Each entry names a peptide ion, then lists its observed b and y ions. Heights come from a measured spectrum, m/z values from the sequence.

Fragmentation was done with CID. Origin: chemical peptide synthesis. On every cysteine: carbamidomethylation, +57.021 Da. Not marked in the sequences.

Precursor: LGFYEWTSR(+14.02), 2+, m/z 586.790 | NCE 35
1) 171.1128:0.01 <b2>
2) 189.1346:0.04 <y1>
3) 276.1666:0.12 <y2>
4) 318.1812:0.23 <b3>
5) 377.2143:0.36 <y3>
6) 428.2034:0.03 <y6^2>
7) 481.2445:0.12 <b4>
8) 501.7376:0.54 <y7^2>
9) 530.2484:0.03 <y8^2>
10) 563.2936:0.94 <y4>
11) 610.2871:0.18 <b5>
12) 692.3362:1.00 <y5>
13) 796.3665:0.14 <b6>
14) 855.3995:0.84 <y6>
15) 897.4141:0.06 <b7>
16) 984.4462:0.04 <b8>
17) 1002.4680:0.15 <y7>
18) 1059.4894:0.17 <y8>

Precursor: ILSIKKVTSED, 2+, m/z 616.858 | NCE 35
1) 227.1754:0.14 <b2>
2) 263.0874:0.03 <y2>
3) 314.2074:0.08 <b3>
4) 350.1194:0.04 <y3>
5) 403.7163:0.03 <y7^2>
6) 427.2915:0.03 <b4>
7) 442.3024:0.03 <b8^2>
8) 451.1671:0.06 <y4>
9) 460.2584:0.03 <y8^2>
10) 485.8184:0.06 <b9^2>
11) 503.7744:1.00 <y9^2>
12) 550.2355:0.47 <y5>
13) 555.3865:0.05 <b5>
14) 560.3164:0.49 <y10^2>
15) 678.3304:0.19 <y6>
16) 683.4814:0.04 <b6>
17) 782.5499:0.12 <b7>
18) 806.4254:0.31 <y7>
19) 883.5975:0.11 <b8>
20) 919.5095:0.14 <y8>
21) 970.6295:0.12 <b9>
22) 1006.5415:0.48 <y9>
23) 1099.6721:0.02 <b10>
24) 1119.6256:0.02 <y10>

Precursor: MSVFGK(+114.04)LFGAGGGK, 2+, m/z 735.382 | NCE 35
1) 219.0798:0.02 <b2>
2) 261.1557:0.20 <y3>
3) 318.1772:0.30 <y4>
4) 389.2143:0.19 <y5>
5) 439.2336:0.29 <b7^2>
6) 446.2358:1.00 <y6>
7) 465.2166:0.06 <b4>
8) 474.7667:0.05 <y9^2>
9) 503.2774:0.09 <y10^2>
10) 522.2381:0.02 <b5>
11) 576.8116:0.59 <y11^2>
12) 593.3042:0.66 <y7>
13) 605.3079:0.04 <b11^2>
14) 626.3458:0.53 <y12^2>
15) 633.8186:0.04 <b12^2>
16) 662.3293:0.02 <b13^2>
17) 669.8619:0.35 <y13^2>
18) 706.3882:0.76 <y8>
19) 764.3760:0.23 <b6>
20) 877.4600:0.28 <b7>
21) 948.5261:0.22 <y9>
22) 1005.5476:0.84 <y10>
23) 1024.5284:0.33 <b8>
24) 1081.5499:0.10 <b9>
25) 1152.6160:0.62 <y11>
26) 1209.6085:0.05 <b11>
27) 1251.6844:0.03 <y12>
28) 1266.6300:0.05 <b12>
29) 1323.6514:0.06 <b13>
30) 1338.7164:0.01 <y13>

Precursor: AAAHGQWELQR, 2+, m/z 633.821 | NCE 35
1) 303.1775:0.04 <y2>
2) 351.1775:0.15 <b4>
3) 408.1990:0.07 <b5>
4) 416.2616:0.17 <y3>
5) 482.7354:0.01 <b9^2>
6) 527.2649:0.83 <y8^2>
7) 536.2576:0.14 <b6>
8) 545.3042:0.39 <y4>
9) 546.7647:0.04 <b10^2>
10) 562.7834:0.48 <y9^2>
11) 598.3020:0.13 <y10^2>
12) 722.3369:0.07 <b7>
13) 731.3835:0.28 <y5>
14) 851.3795:0.15 <b8>
15) 859.4421:0.18 <y6>
16) 916.4636:1.00 <y7>
17) 964.4636:0.07 <b9>
18) 1053.5225:0.09 <y8>
19) 1092.5221:0.08 <b10>
20) 1124.5596:0.02 <y9>

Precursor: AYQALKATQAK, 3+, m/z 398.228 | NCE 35
1) 173.6079:0.01 <y3^2>
2) 235.1077:0.16 <b2>
3) 323.6978:0.03 <y6^2>
4) 338.1949:0.05 <b6^2>
5) 363.1663:0.03 <b3>
6) 380.2398:0.07 <y7^2>
7) 415.7584:0.17 <y8^2>
8) 434.2034:0.02 <b4>
9) 447.2562:0.02 <y4>
10) 479.7876:1.00 <y9^2>
11) 488.2665:0.04 <b9^2>
12) 518.2933:0.10 <y5>
13) 523.7851:0.02 <b10^2>
14) 547.2875:0.06 <b5>
15) 561.3193:0.19 <y10^2>

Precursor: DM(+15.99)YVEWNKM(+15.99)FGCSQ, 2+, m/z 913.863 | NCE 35
1) 263.0696:0.05 <b2>
2) 394.1391:0.12 <y3>
3) 426.1329:0.43 <b3>
4) 451.1606:0.23 <y4>
5) 525.2014:0.39 <b4>
6) 541.7342:0.02 <b8^2>
7) 598.2290:0.41 <y5>
8) 615.2519:0.02 <b9^2>
9) 651.7657:0.03 <y10^2>
10) 654.2440:0.42 <b5>
11) 688.7861:0.04 <b10^2>
12) 701.2999:0.02 <y11^2>
13) 717.2969:0.17 <b11^2>
14) 745.2643:0.24 <y6>
15) 782.8316:0.32 <y12^2>
16) 797.3122:0.48 <b12^2>
17) 840.3232:0.89 <b6>
18) 856.3493:0.11 <y13^2>
19) 873.3593:0.95 <y7>
20) 954.3662:0.26 <b7>
21) 987.4023:0.84 <y8>
22) 1082.4612:0.15 <b8>
23) 1173.4816:1.00 <y9>
24) 1229.4966:0.49 <b9>
25) 1302.5242:0.89 <y10>
26) 1376.5649:0.81 <b10>
27) 1401.5925:0.17 <y11>
28) 1433.5864:0.39 <b11>
29) 1564.6559:0.07 <y12>
30) 1593.6171:0.43 <b12>
31) 1680.6492:0.10 <b13>

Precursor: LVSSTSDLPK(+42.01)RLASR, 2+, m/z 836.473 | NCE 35
1) 262.1510:0.01 <y2>
2) 300.1918:0.01 <b3>
3) 333.1881:0.01 <y3>
4) 435.2694:0.04 <y7^2>
5) 446.2722:0.05 <y4>
6) 491.8115:1.00 <y8^2>
7) 549.3250:0.03 <y9^2>
8) 592.8409:0.02 <y10^2>
9) 602.3733:0.02 <y5>
10) 643.3647:0.03 <y11^2>
11) 686.8808:0.03 <y12^2>
12) 690.3304:0.06 <b7>
13) 730.3968:0.07 <y13^2>
14) 772.4788:0.03 <y6>
15) 779.9310:0.03 <y14^2>
16) 803.4146:0.04 <b8>
17) 869.5316:0.05 <y7>
18) 982.6156:0.19 <y8>
19) 1184.6746:0.01 <y10>
20) 1226.6740:0.03 <b11>
21) 1339.7579:0.02 <b12>
22) 1410.7952:0.02 <b13>
23) 1497.8271:0.06 <b14>

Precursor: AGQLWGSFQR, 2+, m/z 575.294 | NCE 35
1) 175.1190:0.04 <y1>
2) 257.1244:0.19 <b3>
3) 303.1775:0.05 <y2>
4) 370.2085:0.26 <b4>
5) 390.6930:0.03 <y6^2>
6) 447.2350:0.06 <y7^2>
7) 450.2459:0.10 <y3>
8) 511.2643:0.21 <y8^2>
9) 537.2780:0.55 <y4>
10) 539.7751:0.13 <y9^2>
11) 556.2878:0.64 <b5>
12) 594.2994:1.00 <y5>
13) 613.3093:0.08 <b6>
14) 700.3413:0.06 <b7>
15) 780.3787:0.78 <y6>
16) 847.4097:0.06 <b8>
17) 893.4628:0.21 <y7>
18) 975.4683:0.09 <b9>
19) 1021.5214:0.05 <y8>

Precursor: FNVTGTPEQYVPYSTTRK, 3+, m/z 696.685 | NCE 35
1) 262.1186:0.20 <b2>
2) 361.1870:0.10 <b3>
3) 426.7323:0.06 <y7^2>
4) 462.2347:0.07 <b4>
5) 519.2562:0.03 <b5>
6) 557.7982:0.02 <y9^2>
7) 592.3413:0.03 <y5>
8) 620.3038:0.05 <b6>
9) 621.8275:0.01 <y10^2>
10) 686.3488:0.02 <y11^2>
11) 717.3566:0.01 <b7>
12) 734.8752:0.20 <y12^2>
13) 785.3990:0.08 <y13^2>
14) 813.9097:0.56 <y14^2>
15) 852.4574:0.08 <y7>
16) 864.4336:1.00 <y15^2>
17) 913.9678:0.55 <y16^2>
18) 951.5258:0.01 <y8>
19) 971.4707:0.10 <b17^2>
20) 1137.5211:0.01 <b10>

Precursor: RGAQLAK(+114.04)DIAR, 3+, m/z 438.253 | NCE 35
1) 175.1190:0.12 <y1>
2) 207.1164:0.03 <b4^2>
3) 246.1561:0.22 <y2>
4) 263.6584:0.09 <b5^2>
5) 285.1670:0.04 <b3>
6) 299.1770:0.08 <b6^2>
7) 359.2401:1.00 <y3>
8) 394.2247:0.51 <y6^2>
9) 413.2256:0.62 <b4>
10) 420.2459:0.33 <b7^2>
11) 450.7667:0.09 <y7^2>
12) 474.2671:1.00 <y4>
13) 477.7594:0.19 <b8^2>
14) 526.3096:0.72 <b5>
15) 534.3015:0.10 <b9^2>
16) 569.8200:0.11 <b10^2>
17) 578.8253:0.02 <y10^2>
18) 597.3467:0.64 <b6>
19) 716.4050:0.52 <y5>
20) 787.4421:0.16 <y6>
21) 839.4846:0.01 <b7>
22) 900.5261:0.02 <y7>

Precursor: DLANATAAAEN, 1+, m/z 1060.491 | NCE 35
1) 404.1776:0.02 <y4>
2) 485.2354:0.07 <b5>
3) 576.2624:0.02 <y6>
4) 586.2831:0.01 <b6>
5) 657.3203:0.09 <b7>
6) 728.3574:0.40 <b8>
7) 761.3424:0.04 <y8>
8) 799.3945:0.54 <b9>
9) 832.3795:0.01 <y9>
10) 928.4371:1.00 <b10>
11) 945.4636:0.01 <y10>

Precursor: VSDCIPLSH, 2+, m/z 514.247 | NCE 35
1) 156.0768:0.04 <y1>
2) 187.1077:0.08 <b2>
3) 243.1088:0.03 <y2>
4) 283.6685:0.04 <y5^2>
5) 302.1347:0.05 <b3>
6) 356.1928:0.04 <y3>
7) 363.6838:0.03 <y6^2>
8) 421.1973:0.19 <y7^2>
9) 453.2456:1.00 <y4>
10) 462.1653:0.08 <b4>
11) 464.7133:0.11 <y8^2>